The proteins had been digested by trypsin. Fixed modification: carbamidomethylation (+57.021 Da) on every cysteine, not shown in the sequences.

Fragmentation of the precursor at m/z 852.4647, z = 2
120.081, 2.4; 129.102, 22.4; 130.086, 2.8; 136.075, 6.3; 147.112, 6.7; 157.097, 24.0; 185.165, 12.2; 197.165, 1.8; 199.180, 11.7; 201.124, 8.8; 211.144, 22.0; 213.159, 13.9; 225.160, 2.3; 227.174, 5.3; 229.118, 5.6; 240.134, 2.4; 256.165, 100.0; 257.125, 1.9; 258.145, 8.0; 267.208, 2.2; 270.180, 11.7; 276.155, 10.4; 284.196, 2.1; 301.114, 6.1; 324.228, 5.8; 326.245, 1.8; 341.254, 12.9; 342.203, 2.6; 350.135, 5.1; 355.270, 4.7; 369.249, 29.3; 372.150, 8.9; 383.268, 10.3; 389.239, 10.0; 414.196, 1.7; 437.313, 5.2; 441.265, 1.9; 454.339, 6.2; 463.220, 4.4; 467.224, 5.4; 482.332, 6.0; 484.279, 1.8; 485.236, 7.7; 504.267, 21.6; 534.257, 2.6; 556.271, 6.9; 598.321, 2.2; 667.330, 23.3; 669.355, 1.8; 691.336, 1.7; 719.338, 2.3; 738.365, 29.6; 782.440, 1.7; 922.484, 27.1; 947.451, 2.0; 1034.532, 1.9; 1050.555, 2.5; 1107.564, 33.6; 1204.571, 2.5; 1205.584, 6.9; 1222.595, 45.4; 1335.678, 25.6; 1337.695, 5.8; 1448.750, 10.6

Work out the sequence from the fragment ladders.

Neutral mass 1702.915 Da (precursor m/z 852.4647, 2+).

y series, reading in from the C-terminus, initial value water plus a proton (19.018):
y1 147.112: +128.094 = K
y2 276.155: +129.043 = E
y3 389.239: +113.084 = L/I
y4 504.267: +115.028 = D
y5 667.330: +163.063 = Y
y6 738.365: +71.035 = A
y8 922.484: +184.119 = tentatively A + L/I, order unknown
y10 1107.564: +185.080 = tentatively A + N, or G + Q, order unknown
y11 1222.595: +115.031 = D
y12 1335.678: +113.083 = L/I
y13 1448.750: +113.072 = L/I
The whole peptide (MH+) lies 255.17 above the last y ion, matching tentatively R + V, order unknown

b series (read from the N-terminus; start 1.007, a proton):
b 157.097: +156.090 = tentatively R, or G + V, order unknown
b 256.165: +99.068 = V
b 369.249: +113.084 = L/I
b 482.332: +113.083 = L/I
b 782.440: +300.108 = tentatively H + Y, or N + W, order unknown

Together the steps give [156.090]VLLD[185.080][184.119]AYDLEK, with each open stretch written as its mass. I and L are not distinguished.

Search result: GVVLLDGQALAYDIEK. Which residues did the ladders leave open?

- GV: calculated 156.090, observed 156.090
- GQ: calculated 185.080, observed 185.080
- AL: calculated 184.121, observed 184.119
Total: 1702.914 Da calculated, 1702.915 Da from the precursor.

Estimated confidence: 99%
Peaks accounted for: [(129.10, "a2"), (130.09, "y1-NH3"), (136.08, "imm. Y"), (147.11, "y1"), (157.10, "b2"), (185.17, "int. VL-CO"), (199.18, "int. LL-CO"), (201.12, "int. LD-CO"), (213.16, "int. VL"), (227.17, "int. LL"), (229.12, "int. LD"), (256.17, "b3"), (257.13, "int. GQA"), (258.15, "y2-H2O"), (276.16, "y2"), (301.11, "int. DGQ"), (326.25, "int. VLL"), (341.25, "a4"), (342.20, "int. LLD"), (350.14, "int. AYD"), (369.25, "b4"), (372.15, "int. DGQA"), (389.24, "y3"), (414.20, "int. LDGQ"), (441.27, "int. VLLD"), (454.34, "a5"), (463.22, "int. LAYD"), (482.33, "b5"), (504.27, "y4"), (667.33, "y5"), (738.37, "y6"), (782.44, "b8"), (922.48, "y8"), (1107.56, "y10"), (1222.60, "y11"), (1335.68, "y12"), (1448.75, "y13")]